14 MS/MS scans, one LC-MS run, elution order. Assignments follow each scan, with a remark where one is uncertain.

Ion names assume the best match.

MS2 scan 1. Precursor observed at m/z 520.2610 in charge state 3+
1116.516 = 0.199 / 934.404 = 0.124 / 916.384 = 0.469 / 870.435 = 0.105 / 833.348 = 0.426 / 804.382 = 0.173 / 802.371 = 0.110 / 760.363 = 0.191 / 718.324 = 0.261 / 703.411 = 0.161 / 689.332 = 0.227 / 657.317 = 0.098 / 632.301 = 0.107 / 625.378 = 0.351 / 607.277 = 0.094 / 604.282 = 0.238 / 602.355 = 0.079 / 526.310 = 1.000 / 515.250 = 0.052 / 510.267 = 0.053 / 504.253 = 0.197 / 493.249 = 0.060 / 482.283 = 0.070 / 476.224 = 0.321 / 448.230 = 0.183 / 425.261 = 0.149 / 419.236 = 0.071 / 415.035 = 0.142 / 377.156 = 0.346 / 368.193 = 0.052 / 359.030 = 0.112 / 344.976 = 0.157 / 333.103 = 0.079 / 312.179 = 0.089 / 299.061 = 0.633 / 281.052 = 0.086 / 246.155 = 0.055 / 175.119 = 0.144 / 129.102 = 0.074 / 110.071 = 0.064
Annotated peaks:
* 110.071 = immonium H
* 175.119 = y1
* 312.179 = y2
* 377.156 = b3
* 425.261 = y3
* 448.230 = a4
* 476.224 = b4
* 493.249 = int QHVQ
* 526.310 = y4
* 604.282 = b5
* 625.378 = y5
* 718.324 = b6
* 833.348 = b7
* 916.384 = b8-H2O
* 934.404 = b8
* 1116.516 = b10-H2O
Suggested sequence: (-17.03)-QQHVQNDTVTLHR (99%)
PTMs: cyclisation to pyroglutamate on the N-terminus | Formula: C65H103N23O22 | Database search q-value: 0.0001 | Neutral mass: 1557.761 Da

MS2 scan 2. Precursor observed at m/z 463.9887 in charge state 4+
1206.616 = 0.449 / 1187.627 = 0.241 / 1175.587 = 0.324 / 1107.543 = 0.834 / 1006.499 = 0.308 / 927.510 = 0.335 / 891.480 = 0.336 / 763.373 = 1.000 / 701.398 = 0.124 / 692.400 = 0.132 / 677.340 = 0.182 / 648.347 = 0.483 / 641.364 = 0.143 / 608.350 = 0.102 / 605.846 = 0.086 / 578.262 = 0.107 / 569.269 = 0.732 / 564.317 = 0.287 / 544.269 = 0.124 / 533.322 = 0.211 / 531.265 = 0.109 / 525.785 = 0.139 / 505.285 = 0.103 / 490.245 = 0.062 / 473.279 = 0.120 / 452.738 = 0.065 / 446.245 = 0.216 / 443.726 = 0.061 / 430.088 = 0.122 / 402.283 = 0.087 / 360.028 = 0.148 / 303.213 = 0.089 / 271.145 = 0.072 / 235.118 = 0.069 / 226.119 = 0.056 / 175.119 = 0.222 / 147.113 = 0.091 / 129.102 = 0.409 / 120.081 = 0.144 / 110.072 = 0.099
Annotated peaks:
* 110.072 = immonium H
* 120.081 = immonium F
* 175.119 = y1
* 525.785 = y9++
* 564.317 = y4
* 569.269 = b5
* 692.400 = y5
* 1187.627 = y10
Suggested sequence: ERPADPHASEAKEFLR (90%)
PTMs: none | Formula: C80H125N25O26 | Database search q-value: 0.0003 | Source protein: Uncharacterized protein (CHLRE_11g477850v5, A0A2K3D8G2) | Taxon: Chlamydomonas reinhardtii | Neutral mass: 1851.926 Da

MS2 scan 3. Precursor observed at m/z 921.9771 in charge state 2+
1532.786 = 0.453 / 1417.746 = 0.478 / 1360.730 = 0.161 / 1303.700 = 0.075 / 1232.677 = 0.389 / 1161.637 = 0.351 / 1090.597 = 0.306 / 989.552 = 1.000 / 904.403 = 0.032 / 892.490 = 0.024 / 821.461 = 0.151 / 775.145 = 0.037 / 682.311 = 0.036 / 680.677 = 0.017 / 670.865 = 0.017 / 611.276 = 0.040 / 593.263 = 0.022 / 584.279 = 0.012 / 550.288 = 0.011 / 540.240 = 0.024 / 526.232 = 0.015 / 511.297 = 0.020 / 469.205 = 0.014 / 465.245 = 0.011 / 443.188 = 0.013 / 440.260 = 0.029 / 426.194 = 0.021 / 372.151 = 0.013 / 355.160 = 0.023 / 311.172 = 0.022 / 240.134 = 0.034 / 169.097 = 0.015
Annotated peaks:
* 593.263 = b6-H2O
* 611.276 = b6
* 682.311 = b7
* 1161.637 = y10
* 1232.677 = b12
Suggested sequence: YGLGYGAVVVRPDSAYR (55%)
Neutral mass: 1841.940 Da

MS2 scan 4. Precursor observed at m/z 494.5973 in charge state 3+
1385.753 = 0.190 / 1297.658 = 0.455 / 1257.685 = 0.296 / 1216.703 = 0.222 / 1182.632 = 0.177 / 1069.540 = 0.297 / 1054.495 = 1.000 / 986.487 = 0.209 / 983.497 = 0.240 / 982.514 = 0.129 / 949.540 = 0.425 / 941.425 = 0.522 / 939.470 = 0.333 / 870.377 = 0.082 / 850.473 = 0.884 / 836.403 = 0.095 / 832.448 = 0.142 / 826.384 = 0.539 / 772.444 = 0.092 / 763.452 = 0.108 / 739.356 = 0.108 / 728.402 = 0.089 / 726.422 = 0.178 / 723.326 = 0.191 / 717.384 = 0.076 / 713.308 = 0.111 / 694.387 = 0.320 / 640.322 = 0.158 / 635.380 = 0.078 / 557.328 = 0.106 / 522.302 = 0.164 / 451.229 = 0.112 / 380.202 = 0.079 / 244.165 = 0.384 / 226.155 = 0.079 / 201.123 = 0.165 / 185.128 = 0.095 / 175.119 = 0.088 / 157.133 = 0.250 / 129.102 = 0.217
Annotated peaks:
* 129.102 = y1-H2O
* 157.133 = a2
* 185.128 = b2
* 226.155 = y2-H2O
* 244.165 = y2
* 451.229 = int HEAL
* 557.328 = y5
* 640.322 = y11-H2O++
* 694.387 = y6
* 982.514 = y8
* 1054.495 = b9
* 1069.540 = y9
* 1182.632 = y10
* 1297.658 = y11
Suggested sequence: ALDLSC(+57.02)KHEALPK (99%)
PTMs: carbamidomethylation on C6 | Formula: C64H108N18O20S | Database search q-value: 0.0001 | Source protein: Cytochrome b-c1 complex subunit 7 (CHLRE_06g262700v5, A8HX89) | Taxon: Chlamydomonas reinhardtii | Neutral mass: 1480.770 Da

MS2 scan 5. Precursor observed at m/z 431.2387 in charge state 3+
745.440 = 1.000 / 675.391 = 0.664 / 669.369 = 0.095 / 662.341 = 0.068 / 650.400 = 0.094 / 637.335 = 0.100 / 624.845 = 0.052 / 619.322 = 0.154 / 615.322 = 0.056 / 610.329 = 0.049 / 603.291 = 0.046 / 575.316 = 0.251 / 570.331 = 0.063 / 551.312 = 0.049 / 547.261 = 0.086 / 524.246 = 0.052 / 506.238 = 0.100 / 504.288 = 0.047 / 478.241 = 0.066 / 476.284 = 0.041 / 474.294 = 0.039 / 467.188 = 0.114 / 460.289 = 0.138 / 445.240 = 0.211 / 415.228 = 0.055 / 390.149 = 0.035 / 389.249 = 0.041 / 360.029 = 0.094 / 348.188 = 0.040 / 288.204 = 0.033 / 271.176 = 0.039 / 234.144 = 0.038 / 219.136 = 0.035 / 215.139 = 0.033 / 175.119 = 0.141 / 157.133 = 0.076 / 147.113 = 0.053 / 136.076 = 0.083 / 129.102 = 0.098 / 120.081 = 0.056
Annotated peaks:
* 129.102 = y1-H2O
* 147.113 = y1
* 348.188 = y4
* 415.228 = b8-H2O++
* 445.240 = y5
* 506.238 = b5-H2O
* 524.246 = b5
* 619.322 = b6-H2O
* 637.335 = b6
Suggested sequence: EGTHVLPLPGSGK (90%)
PTMs: none | Formula: C57H94N16O18 | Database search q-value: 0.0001 | Source protein: FACT complex subunit (CHLRE_12g540076v5, A0A2K3D701) | Taxon: Chlamydomonas reinhardtii | Neutral mass: 1290.694 Da

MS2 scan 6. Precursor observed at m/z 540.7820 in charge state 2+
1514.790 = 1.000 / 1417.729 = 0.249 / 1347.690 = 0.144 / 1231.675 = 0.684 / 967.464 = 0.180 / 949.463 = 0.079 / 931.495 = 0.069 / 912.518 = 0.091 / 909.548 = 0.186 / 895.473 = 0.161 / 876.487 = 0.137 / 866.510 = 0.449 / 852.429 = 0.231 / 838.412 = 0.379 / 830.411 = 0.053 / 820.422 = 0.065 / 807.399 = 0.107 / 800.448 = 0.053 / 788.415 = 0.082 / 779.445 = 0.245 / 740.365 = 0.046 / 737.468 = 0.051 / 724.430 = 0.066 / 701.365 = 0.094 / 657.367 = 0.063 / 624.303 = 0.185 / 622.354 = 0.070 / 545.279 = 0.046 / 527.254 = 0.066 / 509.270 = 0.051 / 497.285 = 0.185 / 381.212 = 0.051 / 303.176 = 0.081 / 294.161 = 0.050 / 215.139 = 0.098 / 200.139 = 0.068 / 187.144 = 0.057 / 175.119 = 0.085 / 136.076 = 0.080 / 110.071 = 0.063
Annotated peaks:
* 215.139 = a2
* 381.212 = y3
* 509.270 = y4
* 622.354 = y5
* 820.422 = y7-H2O
* 949.463 = y8-H2O
* 967.464 = y8
Suggested sequence: LESELQSFK (90%)
PTMs: none | Formula: C48H77N11O17 | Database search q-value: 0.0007 | Source protein: PCI domain-containing protein (CHLRE_05g234300v5, A0A2K3DRR8) | Taxon: Chlamydomonas reinhardtii | Neutral mass: 1079.549 Da

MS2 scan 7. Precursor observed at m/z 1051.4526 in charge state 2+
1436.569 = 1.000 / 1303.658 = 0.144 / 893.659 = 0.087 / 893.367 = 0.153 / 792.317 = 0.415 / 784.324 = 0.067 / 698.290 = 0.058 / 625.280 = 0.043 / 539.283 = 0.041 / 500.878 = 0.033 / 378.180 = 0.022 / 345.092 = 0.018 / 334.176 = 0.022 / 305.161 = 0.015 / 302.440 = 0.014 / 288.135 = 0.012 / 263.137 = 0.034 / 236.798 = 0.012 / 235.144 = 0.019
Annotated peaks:
* 235.144 = a2
* 263.137 = b2
* 334.176 = b3
* 378.180 = y3
* 792.317 = y7
* 893.367 = y8
* 1436.569 = y13
Suggested sequence: VYAFGGAPTC(+57.02)GQTPSDDC(+57.02)AK (90%)
PTMs: carbamidomethylation on C10 and carbamidomethylation on C18 | Formula: C88H132N24O32S2 | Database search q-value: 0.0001 | Source protein: Kelch repeat protein (CHLRE_03g192350v5, A8IWE8) | Taxon: Chlamydomonas reinhardtii | Neutral mass: 2100.891 Da

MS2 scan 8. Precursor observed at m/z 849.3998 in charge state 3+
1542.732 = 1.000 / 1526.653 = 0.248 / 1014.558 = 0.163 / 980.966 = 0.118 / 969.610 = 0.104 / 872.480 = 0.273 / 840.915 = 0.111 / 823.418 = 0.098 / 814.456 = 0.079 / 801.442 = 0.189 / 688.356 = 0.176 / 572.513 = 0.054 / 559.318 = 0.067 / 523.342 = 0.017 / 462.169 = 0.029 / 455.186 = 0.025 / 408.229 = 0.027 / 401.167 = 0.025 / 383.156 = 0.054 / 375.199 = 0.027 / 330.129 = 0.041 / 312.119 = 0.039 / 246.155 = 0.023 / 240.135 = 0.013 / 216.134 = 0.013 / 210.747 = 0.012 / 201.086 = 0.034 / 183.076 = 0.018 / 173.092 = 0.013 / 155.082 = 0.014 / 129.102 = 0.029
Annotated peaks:
* 173.092 = a2
* 183.076 = b2-H2O
* 201.086 = b2
* 216.134 = int SK
* 246.155 = y2
* 312.119 = b3-H2O
* 330.129 = b3
* 375.199 = y3
* 383.156 = b4-H2O
* 401.167 = b4
* 559.318 = y5
* 688.356 = y6
* 801.442 = y7
* 872.480 = y8
* 1014.558 = y10
* 1542.732 = y16
Suggested sequence: EAEAEASTSKPSGDGDAAALEALEAR (90%)
PTMs: none | Formula: C103H168N30O45 | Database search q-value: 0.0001 | Source protein: Uncharacterized protein (CHLRE_02g105650v5, A0A2K3E2M0) | Taxon: Chlamydomonas reinhardtii | Neutral mass: 2545.178 Da

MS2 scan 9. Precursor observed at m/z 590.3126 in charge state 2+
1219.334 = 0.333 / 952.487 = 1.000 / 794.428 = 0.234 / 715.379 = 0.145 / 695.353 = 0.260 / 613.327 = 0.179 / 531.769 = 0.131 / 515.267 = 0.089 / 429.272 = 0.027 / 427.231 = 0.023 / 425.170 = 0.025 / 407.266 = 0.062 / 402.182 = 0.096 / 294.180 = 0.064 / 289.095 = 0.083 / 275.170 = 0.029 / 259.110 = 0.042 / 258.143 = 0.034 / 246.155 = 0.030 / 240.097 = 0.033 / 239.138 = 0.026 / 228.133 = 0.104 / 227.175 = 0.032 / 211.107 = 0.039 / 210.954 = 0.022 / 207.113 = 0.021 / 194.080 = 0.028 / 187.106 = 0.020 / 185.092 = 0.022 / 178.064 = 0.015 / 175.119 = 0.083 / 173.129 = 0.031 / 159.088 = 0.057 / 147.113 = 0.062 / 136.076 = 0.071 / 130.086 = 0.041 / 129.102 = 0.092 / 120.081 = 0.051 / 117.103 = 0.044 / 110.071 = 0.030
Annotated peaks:
* 120.081 = immonium F
* 129.102 = y1-H2O
* 130.086 = y1-NH3
* 147.113 = y1
* 211.107 = b2-NH3
* 228.133 = b2
* 258.143 = int SAV
* 289.095 = int C(+57.02)Q
* 294.180 = y2
* 402.182 = int C(+57.02)QL
* 407.266 = y3
* 531.769 = y9-H2O++
* 695.353 = y5
* 794.428 = y6
* 952.487 = y8
Suggested sequence: VQSAVC(+57.02)QLFK (99%)
PTMs: carbamidomethylation on C6 | Formula: C52H86N14O15S | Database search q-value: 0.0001 | Source protein: aspartate--tRNA ligase (CHLRE_06g279150v5, A8J1X8) | Taxon: Chlamydomonas reinhardtii | Neutral mass: 1178.611 Da

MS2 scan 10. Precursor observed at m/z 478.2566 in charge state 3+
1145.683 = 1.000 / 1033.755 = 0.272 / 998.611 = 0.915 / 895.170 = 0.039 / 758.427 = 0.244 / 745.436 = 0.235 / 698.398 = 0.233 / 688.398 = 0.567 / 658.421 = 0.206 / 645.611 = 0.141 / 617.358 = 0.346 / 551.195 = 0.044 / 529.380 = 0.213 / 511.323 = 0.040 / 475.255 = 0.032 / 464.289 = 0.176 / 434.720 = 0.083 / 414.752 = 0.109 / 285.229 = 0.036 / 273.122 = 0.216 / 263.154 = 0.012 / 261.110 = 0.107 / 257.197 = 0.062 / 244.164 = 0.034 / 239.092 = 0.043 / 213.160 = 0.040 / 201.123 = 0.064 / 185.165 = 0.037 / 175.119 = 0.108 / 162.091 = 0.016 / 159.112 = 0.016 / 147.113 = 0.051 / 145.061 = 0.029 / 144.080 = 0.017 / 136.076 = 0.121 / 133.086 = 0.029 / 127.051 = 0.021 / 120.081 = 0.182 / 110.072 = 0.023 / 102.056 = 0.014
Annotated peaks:
* 120.081 = immonium F
* 145.061 = a2
* 175.119 = y1
* 185.165 = int VL-CO
* 201.123 = int LS
* 213.160 = int VL
* 414.752 = y7++
* 464.289 = y8++
* 698.398 = y6-NH3
* 998.611 = y9
* 1145.683 = y10
Suggested sequence: DGDFAVLSLRPSR (90%)
PTMs: none | Formula: C62H101N19O20 | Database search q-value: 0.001 | Source protein: S1 motif domain-containing protein (CHLRE_10g428750v5, A0A2K3D9Q2) | Taxon: Chlamydomonas reinhardtii | Neutral mass: 1431.748 Da

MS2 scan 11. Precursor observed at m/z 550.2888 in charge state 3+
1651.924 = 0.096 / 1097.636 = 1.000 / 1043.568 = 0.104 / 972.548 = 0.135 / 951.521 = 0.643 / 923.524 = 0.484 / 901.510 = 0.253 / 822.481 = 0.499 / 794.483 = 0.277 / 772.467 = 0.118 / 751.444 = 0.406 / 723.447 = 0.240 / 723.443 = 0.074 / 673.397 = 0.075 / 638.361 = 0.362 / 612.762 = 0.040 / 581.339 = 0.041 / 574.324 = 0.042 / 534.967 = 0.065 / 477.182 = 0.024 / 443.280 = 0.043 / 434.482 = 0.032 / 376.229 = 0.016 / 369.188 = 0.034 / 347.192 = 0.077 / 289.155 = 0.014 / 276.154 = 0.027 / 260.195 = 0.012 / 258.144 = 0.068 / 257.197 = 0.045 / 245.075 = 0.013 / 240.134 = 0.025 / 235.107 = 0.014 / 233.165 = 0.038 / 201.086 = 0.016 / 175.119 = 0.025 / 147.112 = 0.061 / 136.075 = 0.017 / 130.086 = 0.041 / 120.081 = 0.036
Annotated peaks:
* 120.081 = immonium F
* 175.119 = y1
* 233.165 = a2
* 574.324 = y5
* 673.397 = y6
* 772.467 = y7
* 901.510 = y8
* 972.548 = y9
Suggested sequence: LFDETAAEVVKEAAR (90%)
PTMs: none | Formula: C72H117N19O25 | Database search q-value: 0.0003 | Source protein: Uncharacterized protein (CHLRE_10g452450v5, A0A2K3DB95) | Taxon: Chlamydomonas reinhardtii | Neutral mass: 1647.845 Da

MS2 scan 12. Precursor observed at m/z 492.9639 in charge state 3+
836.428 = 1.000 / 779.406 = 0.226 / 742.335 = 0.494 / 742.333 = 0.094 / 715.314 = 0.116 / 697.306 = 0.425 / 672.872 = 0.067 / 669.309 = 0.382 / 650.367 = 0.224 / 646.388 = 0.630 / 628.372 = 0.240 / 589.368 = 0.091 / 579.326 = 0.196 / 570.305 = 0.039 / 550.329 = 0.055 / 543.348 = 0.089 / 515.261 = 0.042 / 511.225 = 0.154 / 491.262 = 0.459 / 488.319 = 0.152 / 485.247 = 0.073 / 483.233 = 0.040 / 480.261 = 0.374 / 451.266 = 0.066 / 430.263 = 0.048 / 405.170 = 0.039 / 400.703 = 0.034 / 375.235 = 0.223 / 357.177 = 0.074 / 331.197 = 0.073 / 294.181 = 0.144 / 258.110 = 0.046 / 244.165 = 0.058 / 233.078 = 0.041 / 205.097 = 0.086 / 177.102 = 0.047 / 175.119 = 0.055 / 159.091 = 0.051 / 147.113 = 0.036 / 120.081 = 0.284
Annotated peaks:
* 147.113 = y1
* 244.165 = y2
* 331.197 = y3
* 430.263 = y4
* 451.266 = b4
* 543.348 = y5
* 550.329 = b5
Suggested sequence: SIIHVIDGVIVSPK (90%)
PTMs: none | Formula: C68H117N17O19 | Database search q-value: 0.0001 | Source protein: FAS1 domain-containing protein (CHLRE_06g278170v5, A0A2K3DP33) | Taxon: Chlamydomonas reinhardtii | Neutral mass: 1475.870 Da
Probably mixed in: FGEAVWFK [z=2] - b2 205.097, y2 294.181, y3 480.261, y4 579.326, y5 650.367, y6 779.406, y7 836.428

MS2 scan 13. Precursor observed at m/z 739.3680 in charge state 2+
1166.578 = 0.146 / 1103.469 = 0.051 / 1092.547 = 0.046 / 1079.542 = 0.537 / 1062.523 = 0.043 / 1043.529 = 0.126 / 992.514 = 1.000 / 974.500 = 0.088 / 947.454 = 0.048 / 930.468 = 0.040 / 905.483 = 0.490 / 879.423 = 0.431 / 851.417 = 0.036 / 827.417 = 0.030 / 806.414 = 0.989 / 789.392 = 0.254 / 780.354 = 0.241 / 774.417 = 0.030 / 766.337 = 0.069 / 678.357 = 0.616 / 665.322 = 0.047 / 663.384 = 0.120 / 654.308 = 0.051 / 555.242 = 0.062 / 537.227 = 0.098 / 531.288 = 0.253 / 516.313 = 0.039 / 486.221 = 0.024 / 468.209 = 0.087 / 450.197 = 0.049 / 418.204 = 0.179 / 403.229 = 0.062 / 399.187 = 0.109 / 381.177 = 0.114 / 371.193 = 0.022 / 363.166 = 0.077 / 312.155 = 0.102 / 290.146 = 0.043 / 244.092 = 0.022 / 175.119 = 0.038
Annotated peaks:
* 175.119 = y1
* 244.092 = int QD
* 290.146 = y2
* 312.155 = b3
* 371.193 = a4
* 381.177 = b4-H2O
* 399.187 = b4
* 418.204 = y3
* 468.209 = b5-H2O
* 486.221 = b5
* 531.288 = y4
* 555.242 = b6-H2O
* 654.308 = b7-H2O
* 678.357 = y5
* 789.392 = y6-NH3
* 806.414 = y6
* 905.483 = y7
* 947.454 = b9
* 974.500 = y8-H2O
* 992.514 = y8
* 1062.523 = y9-NH3
* 1079.542 = y9
* 1166.578 = y10
Suggested sequence: (-17.03)-QISSSSVQFLQDR (99%)
PTMs: cyclisation to pyroglutamate on the N-terminus | Formula: C63H100N18O23 | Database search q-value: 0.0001 | Source protein: Flagellar associated protein (CHLRE_02g081050v5, A0A2K3E0J7) | Taxon: Chlamydomonas reinhardtii | Neutral mass: 1476.721 Da

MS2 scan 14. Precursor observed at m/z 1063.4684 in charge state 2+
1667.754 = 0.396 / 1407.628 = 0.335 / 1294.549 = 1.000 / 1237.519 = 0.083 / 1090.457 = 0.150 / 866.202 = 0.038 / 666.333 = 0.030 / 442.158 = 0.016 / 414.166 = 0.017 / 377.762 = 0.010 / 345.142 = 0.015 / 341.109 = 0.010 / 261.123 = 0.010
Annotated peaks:
* 261.123 = int PY
* 345.142 = b3
* 442.158 = b4-NH3
* 666.333 = y5
* 1090.457 = y8
* 1237.519 = y9
* 1294.549 = y10
* 1407.628 = y11
* 1667.754 = y13
Suggested sequence: TENNPYLGFC(+57.02)YTSFQER (90%)
PTMs: carbamidomethylation on C10 | Formula: C94H132N24O31S | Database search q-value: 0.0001 | Source protein: Uncharacterized protein (CHLRE_17g701700v5, A8IQB8) | Taxon: Chlamydomonas reinhardtii | Neutral mass: 2124.922 Da

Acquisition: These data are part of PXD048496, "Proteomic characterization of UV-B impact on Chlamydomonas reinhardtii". Taxon: Chlamydomonas reinhardtii. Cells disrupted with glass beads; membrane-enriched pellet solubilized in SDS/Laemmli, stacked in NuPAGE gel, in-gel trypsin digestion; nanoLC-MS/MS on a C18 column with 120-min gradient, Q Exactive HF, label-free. The peptides come from proteins digested with trypsin. The measurements were made on Q Exactive HF.